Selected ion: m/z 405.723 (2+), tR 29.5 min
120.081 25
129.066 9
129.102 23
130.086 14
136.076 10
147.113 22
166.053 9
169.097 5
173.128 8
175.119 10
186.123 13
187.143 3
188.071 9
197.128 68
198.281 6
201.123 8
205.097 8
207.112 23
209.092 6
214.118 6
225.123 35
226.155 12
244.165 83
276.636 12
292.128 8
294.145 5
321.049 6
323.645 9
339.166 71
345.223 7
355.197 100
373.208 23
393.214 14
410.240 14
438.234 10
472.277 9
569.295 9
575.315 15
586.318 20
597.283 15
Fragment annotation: 147.11 [y1], 244.17 [y2], 373.21 [y3], 472.28 [y4], 586.32 [y5], 225.12 [b2], 339.17 [b3], 438.23 [b4], 129.10 [y1-H2O], 130.09 [y1-NH3], 226.16 [y2-H2O], 355.20 [y3-H2O], 569.30 [y5-NH3], 207.11 [b2-H2O], 197.13 [a2], 410.24 [a4], 186.12 [internal-NV-CO], 214.12 [internal-NV]
Suggested sequence: [Gln->pyro-Glu]-QLNVEPK
P(correct): 99%
Other candidates: -
Formula: C36H59N9O12
Cleavages seen: 5 of 6
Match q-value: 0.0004
Residues whose order the peaks leave open: Q1-L2

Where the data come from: The proteins had been digested by trypsin. Fragmentation: HCD.